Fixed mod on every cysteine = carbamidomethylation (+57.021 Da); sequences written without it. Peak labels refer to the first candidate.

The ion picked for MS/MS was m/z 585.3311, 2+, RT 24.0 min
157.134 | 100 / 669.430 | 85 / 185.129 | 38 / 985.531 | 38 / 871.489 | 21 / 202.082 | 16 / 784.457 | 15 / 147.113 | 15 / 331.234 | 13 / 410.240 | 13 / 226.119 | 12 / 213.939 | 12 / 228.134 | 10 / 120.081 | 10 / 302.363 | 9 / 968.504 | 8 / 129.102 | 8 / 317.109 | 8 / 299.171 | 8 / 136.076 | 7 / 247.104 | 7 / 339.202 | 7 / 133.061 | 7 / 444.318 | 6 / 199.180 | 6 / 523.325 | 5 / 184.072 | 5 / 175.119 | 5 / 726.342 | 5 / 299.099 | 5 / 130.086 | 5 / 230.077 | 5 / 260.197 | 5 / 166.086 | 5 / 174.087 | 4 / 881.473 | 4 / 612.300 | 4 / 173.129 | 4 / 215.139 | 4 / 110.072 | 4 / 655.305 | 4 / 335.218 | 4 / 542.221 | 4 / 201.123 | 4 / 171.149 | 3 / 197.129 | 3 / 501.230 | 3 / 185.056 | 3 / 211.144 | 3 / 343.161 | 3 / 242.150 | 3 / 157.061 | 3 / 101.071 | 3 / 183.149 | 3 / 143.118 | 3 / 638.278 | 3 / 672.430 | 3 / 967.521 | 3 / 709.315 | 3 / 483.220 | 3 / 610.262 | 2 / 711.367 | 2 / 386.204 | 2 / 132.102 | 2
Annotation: 101.071 is Imm-Q | 129.102 is y1-18 | 130.086 is y1-17 | 147.113 is y1 | 157.134 is a2 | 174.087 is internal-NS-28 | 184.072 is internal-NS-18 | 185.129 is b2 | 202.082 is internal-NS | 226.119 is internal-PQ | 228.134 is internal-LN | 242.150 is internal-QI | 260.197 is y2 | 299.099 is internal-NSD-18 | 299.171 is b3 | 317.109 is internal-NSD | 331.234 is y3 | 335.218 is y6^2 | 339.202 is internal-PQI | 386.204 is b4 | 410.240 is internal-PQIA | 444.318 is y4 | 483.220 is b5-18 | 501.230 is b5 | 523.325 is internal-PQIAL | 669.430 is y6 | 709.315 is b7-17 | 726.342 is b7 | 784.457 is y7 | 871.489 is y8 | 967.521 is y9-18 | 968.504 is y9-17 | 985.531 is y9
What it could be:
1) ALNSDPQIALK	0.99
Modifications: none | Theoretical neutral mass: 1168.6452 Da | Error: +2.1 ppm | Explained intensity: 77% | Backbone bonds with an ion: 8 of 10 | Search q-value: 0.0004 | Observed mass: 1168.648 Da | Residues whose order the peaks leave open: A1-L2, P6-Q7

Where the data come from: Species: Legionella pneumophila. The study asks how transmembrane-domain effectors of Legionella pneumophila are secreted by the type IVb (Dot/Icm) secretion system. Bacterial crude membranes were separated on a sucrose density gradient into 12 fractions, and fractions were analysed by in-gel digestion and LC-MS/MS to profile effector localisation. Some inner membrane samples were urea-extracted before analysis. Proteolytic enzyme: trypsin. The instrument in this experiment was Q Exactive; ions were fragmented by HCD.